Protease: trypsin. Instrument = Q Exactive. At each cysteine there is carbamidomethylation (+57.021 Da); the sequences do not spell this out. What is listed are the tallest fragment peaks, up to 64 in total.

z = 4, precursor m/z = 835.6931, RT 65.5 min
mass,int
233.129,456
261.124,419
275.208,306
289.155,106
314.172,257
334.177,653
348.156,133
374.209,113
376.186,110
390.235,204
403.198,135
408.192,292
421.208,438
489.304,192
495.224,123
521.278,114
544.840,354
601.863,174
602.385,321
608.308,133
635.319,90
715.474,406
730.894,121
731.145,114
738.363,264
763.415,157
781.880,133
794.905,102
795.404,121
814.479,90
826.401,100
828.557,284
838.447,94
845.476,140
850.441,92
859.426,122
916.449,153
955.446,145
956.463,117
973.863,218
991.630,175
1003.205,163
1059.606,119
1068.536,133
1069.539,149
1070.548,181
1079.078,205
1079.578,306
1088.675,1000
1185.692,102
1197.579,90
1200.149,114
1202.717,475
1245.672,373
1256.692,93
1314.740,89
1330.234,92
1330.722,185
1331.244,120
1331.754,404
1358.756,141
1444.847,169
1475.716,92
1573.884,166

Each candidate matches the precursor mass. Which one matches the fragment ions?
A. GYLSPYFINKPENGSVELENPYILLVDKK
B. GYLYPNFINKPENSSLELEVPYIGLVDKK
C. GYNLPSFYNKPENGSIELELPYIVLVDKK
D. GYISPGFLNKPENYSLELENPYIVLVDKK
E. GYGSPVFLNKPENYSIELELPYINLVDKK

A, sequence GYLSPYFINKPENGSVELENPYILLVDKK. Matched b and y ions stand at 22 for A, 6 for B, 5 for C, 9 for D and 11 for E.

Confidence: confident
Annotation: 233.129 is internal PY-28, 261.124 is internal PY, 275.208 is y2, 334.177 is b3, 348.156 is internal SPY, 374.209 is internal PYI, 390.235 is y3, 403.198 is b4-18, 408.192 is internal PYF, 421.208 is b4, 489.304 is y4, 495.224 is internal SPYF, 521.278 is internal PYFI, 544.840 is y9^2+, 601.863 is y10^2+, 602.385 is y5, 635.319 is internal PYFIN, 715.474 is y6, 763.415 is internal PYFINK, 781.880 is b14-18^2+, 828.557 is y7, 973.863 is y25^3+, 991.630 is y8, 1069.539 is b19^2+, 1079.078 is y19^2+, 1079.578 is y19^2+ iso1, 1088.675 is y9, 1185.692 is y10-17, 1200.149 is y21^2+, 1202.717 is y10, 1256.692 is y22^2+, 1314.740 is y11-17, 1330.234 is y23^2+, 1330.722 is y23^2+ iso1, 1331.244 is y23^2+ iso2, 1331.754 is y11, 1444.847 is y12, 1573.884 is y13